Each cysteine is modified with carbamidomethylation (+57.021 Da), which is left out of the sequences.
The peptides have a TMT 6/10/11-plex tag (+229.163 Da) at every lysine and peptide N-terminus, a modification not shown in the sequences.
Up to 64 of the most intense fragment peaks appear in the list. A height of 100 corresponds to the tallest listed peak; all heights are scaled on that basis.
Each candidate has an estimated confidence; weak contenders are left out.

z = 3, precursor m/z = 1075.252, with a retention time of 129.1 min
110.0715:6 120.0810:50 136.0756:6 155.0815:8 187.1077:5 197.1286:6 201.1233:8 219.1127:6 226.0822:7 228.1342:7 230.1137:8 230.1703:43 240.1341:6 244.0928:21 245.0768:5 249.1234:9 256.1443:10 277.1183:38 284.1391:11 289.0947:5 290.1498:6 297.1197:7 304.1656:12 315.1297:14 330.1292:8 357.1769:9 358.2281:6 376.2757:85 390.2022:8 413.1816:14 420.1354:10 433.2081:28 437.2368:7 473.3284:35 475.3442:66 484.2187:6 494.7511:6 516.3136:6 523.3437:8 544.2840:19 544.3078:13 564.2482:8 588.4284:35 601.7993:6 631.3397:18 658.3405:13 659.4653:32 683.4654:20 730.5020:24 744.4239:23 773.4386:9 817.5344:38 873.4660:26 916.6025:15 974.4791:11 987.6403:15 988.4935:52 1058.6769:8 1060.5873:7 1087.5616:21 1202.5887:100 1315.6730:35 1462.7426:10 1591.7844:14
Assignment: AGWSLEDVDIFEINEAFAAVSAAIVK
Posterior probability: 0.99
Chemical formula: C143[13C]8H233N31[15N]2O44; Bond coverage: 20 of 25; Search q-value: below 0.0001; From protein: Acetyl-CoA acetyltransferase, cytosolic (ACAT2, Q9BWD1); Protein positions: 308-333; Protein's organism: Homo sapiens; Neutral mass: 3222.734 Da
Matched peaks: 376.2757 y1, 475.3442 y2, 588.4284 y3, 659.4653 y4, 730.5020 y5, 817.5344 y6, 916.6025 y7, 987.6403 y8, 1058.6769 y9, 358.2281 b2, 544.3078 b3, 631.3397 b4, 744.4239 b5, 873.4660 b6, 988.4935 b7, 1087.5616 b8, 1202.5887 b9, 1315.6730 b10, 1462.7426 b11, 1591.7844 b12, 516.3136 a3, 187.1077 internal VS, 201.1233 internal SL, 219.1127 internal AF, 226.0822 internal NE-H2O, 228.1342 internal IN, 230.1137 internal SAA, 244.0928 internal NE, 245.0768 internal ED, 249.1234 internal FE-CO, 277.1183 internal FE, 290.1498 internal AFA, 297.1197 internal NEA-H2O, 315.1297 internal NEA, 330.1292 internal DVD, 357.1769 internal EIN, 390.2022 internal IFE, 120.0810 F immonium, 230.1703 intact tag

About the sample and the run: Source organism: Homo sapiens. The sample: run type: fraction series; material: cells; fraction: 7. The proteins were cleaved with trypsin. Acquired on Q Exactive HF with HCD.